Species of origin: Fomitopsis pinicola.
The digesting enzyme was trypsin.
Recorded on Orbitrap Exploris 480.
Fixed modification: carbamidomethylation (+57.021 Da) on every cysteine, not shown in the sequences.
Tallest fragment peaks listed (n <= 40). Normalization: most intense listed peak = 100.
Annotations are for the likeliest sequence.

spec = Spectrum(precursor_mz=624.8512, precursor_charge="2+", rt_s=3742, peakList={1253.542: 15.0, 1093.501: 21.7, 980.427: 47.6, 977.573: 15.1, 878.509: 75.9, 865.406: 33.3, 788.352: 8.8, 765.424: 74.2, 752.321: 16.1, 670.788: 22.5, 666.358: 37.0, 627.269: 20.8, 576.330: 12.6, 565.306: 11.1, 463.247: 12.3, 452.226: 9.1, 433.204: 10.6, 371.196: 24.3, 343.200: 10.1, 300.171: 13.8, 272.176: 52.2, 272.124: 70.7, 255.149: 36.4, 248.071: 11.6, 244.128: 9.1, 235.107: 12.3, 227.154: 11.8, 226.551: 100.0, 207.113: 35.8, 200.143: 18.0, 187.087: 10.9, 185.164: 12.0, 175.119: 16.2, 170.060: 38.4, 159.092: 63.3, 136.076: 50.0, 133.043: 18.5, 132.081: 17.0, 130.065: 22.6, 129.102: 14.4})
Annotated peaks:
878.509 y7+
765.424 y6+
272.124 b3+
136.076 Imm-Y
666.358 y5+
371.196 b4+
175.119 y1+
977.573 y8+
565.306 y4+
343.200 a4+
452.226 y3+
244.128 a3+
Best match: GDVVIVTINYR (confidence 99%)
Modifications: none; Chemical formula: C56H93N15O17; Matched intensity: 36%
Probably co-isolated: WLAYSCLDCELCRK, 3+, precursor 625.28. Ions: b2+ 300.171, y3+ 463.247, y4+ 576.330, y6+ 865.406, y7+ 980.427, y9+ 1253.542